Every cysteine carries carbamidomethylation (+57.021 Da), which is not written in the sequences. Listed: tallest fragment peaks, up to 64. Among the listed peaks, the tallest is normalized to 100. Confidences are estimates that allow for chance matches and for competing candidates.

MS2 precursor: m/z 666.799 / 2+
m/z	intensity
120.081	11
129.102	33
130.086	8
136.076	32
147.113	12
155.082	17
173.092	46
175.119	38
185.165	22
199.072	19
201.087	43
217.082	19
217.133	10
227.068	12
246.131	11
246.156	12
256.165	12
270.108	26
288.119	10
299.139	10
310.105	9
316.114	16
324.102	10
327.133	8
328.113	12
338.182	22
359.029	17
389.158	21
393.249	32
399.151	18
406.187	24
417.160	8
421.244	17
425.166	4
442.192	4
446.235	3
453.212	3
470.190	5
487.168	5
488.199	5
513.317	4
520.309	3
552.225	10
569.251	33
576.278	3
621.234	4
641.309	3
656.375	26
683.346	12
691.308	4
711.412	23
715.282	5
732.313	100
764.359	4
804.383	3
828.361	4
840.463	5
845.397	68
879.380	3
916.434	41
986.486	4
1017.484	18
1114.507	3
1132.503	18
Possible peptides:
  AEDTAIYYCAR | 99%
PTMs: only the fixed ones
Calculated monoisotopic mass: 1331.5816 Da
Share of listed intensity explained: 62%
Bonds covered: 9 of 10
Neutral mass: 1331.583 Da
Stretches of unproven order: A1-E2
Ion assignments:
| m/z | ion |
|---|---|
| 136.08 | imm. Y |
| 173.09 | a(2) |
| 175.12 | y(1) |
| 199.07 | int DT-H2O |
| 201.09 | b(2) |
| 217.08 | int DT |
| 246.16 | y(2) |
| 288.12 | a(3) |
| 299.14 | int YY-CO |
| 316.11 | b(3) |
| 324.10 | int YC |
| 327.13 | int YY |
| 389.16 | y(3)-NH3 |
| 399.15 | b(4)-H2O |
| 406.19 | y(3) |
| 417.16 | b(4) |
| 470.19 | b(5)-H2O |
| 487.17 | int YYC |
| 488.20 | b(5) |
| 552.23 | y(4)-NH3 |
| 569.25 | y(4) |
| 715.28 | y(5)-NH3 |
| 732.31 | y(5) |
| 845.40 | y(6) |
| 916.43 | y(7) |
| 1017.48 | y(8) |
| 1114.51 | y(9)-H2O |
| 1132.50 | y(9) |

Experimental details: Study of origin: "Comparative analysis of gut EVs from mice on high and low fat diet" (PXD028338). The sample under study is from Mus musculus. The study asks whether the gut senses metabolic changes and passes them to other tissues through extracellular vesicles. Small intestine-derived extracellular vesicles from mice fed a low-fat diet (healthy) or a high-fat diet (diet-induced prediabetes) were compared by label-free proteomics, with three mice per diet. The sample: material: small intestine-derived extracellular vesicles; treatment: high-fat diet; extract: ultracentrifugation and sucrose cushion EV pellet. Proteins were subjected to digestion with trypsin. The experiment used Q Exactive HF as its mass spectrometer.